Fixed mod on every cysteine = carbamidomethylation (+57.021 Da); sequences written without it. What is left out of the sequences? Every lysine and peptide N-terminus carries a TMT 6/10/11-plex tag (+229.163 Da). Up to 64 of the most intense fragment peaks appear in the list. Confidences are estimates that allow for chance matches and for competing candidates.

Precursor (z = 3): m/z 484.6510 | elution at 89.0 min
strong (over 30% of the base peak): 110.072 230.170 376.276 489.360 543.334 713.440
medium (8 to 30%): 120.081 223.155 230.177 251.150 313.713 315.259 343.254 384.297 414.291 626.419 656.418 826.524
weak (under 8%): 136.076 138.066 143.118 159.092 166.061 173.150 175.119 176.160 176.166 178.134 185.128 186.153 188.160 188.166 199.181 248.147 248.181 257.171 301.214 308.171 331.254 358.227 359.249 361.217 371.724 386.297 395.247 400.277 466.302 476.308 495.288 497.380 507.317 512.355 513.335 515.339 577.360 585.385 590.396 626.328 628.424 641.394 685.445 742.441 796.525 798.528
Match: LAELGLHLK, probability 99%
Modified residues: only the fixed ones
Elemental formula: C62[13C]8H120N14[15N]2O16
Intensity explained: 77%
Bond coverage: 8 of 8
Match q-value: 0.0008
Residues the ladder does not order: none
Peak labels: 110.07 [immonium H]; 223.16 [int(LH-CO)]; 230.17 [tag ion]; 251.15 [int(LH)]; 308.17 [int(GLH)]; 313.71 [y3^2]; 315.26 [a1]; 343.25 [b1]; 359.25 [y1-NH3]; 376.28 [y1]; 386.30 [a2]; 414.29 [b2]; 489.36 [y2]; 515.34 [a3]; 543.33 [b3]; 626.42 [y3]; 628.42 [a4]; 656.42 [b4]; 685.45 [a5]; 713.44 [b5]; 796.53 [y5]; 798.53 [a6]; 826.52 [b6]

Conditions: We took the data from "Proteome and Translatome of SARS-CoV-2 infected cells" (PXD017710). Sample organism: Homo sapiens. The sample: run type: fraction series; material: cells; fraction: 7. The digestion used trypsin. Fragmentation: HCD; instrument: Q Exactive HF.